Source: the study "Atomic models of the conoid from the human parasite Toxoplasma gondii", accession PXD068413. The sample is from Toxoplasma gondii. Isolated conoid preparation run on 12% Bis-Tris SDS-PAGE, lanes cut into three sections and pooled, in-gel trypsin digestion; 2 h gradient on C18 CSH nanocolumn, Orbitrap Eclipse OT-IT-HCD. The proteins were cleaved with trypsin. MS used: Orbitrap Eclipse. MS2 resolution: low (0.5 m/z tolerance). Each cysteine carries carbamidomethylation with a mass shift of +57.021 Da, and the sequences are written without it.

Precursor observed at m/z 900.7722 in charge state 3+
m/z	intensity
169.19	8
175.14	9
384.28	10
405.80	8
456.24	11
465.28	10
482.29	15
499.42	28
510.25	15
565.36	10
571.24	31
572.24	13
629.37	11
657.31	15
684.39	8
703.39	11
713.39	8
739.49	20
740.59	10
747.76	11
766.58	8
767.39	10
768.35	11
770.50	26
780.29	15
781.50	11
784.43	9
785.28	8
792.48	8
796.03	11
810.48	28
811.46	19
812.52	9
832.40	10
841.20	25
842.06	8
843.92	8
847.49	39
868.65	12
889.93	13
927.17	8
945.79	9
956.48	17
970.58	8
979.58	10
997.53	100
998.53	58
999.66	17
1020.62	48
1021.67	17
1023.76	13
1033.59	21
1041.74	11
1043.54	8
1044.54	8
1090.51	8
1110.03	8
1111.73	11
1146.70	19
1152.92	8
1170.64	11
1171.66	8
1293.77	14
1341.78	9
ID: KEAEPALAPLPGDADDLPSTFTDSSR
Match probability: 90%
Modifications: none | Calculated monoisotopic mass: 2699.2926 Da | Bond coverage: 7 of 25 | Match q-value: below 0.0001 | Protein match: Uncharacterized protein (TGME49_229640, S8F075) | Position in protein: 1230-1255 | Protein's organism: Toxoplasma gondii | Order taken from the database: K1-L7, P9-L10, P11-D16, P18-F21, T22-S25
Peak annotations:
169.19	8	?
175.14	9	y1
384.28	10	?
405.80	8	b8²⁺
456.24	11	?
465.28	10	?
482.29	15	?
499.42	28	y9²⁺
510.25	15	?
565.36	10	y5
571.24	31	?
572.24	13	?
629.37	11	?
657.31	15	?
684.39	8	?
703.39	11	?
713.39	8	?
739.49	20	b7
740.59	10	b7 13C
747.76	11	?
766.58	8	?
767.39	10	?
768.35	11	?
770.50	26	?
780.29	15	?
781.50	11	?
784.43	9	?
785.28	8	?
792.48	8	?
796.03	11	b16²⁺
810.48	28	b8
811.46	19	?
812.52	9	?
832.40	10	?
841.20	25	y16²⁺
842.06	8	?
843.92	8	?
847.49	39	?
868.65	12	?
889.93	13	?
927.17	8	?
945.79	9	?
956.48	17	?
970.58	8	?
979.58	10	y9-H2O
997.53	100	y9
998.53	58	y9 13C
999.66	17	?
1020.62	48	b10
1021.67	17	b10 13C
1023.76	13	?
1033.59	21	?
1041.74	11	?
1043.54	8	?
1044.54	8	?
1090.51	8	?
1110.03	8	?
1111.73	11	?
1146.70	19	a12
1152.92	8	?
1170.64	11	?
1171.66	8	?
1293.77	14	?
1341.78	9	?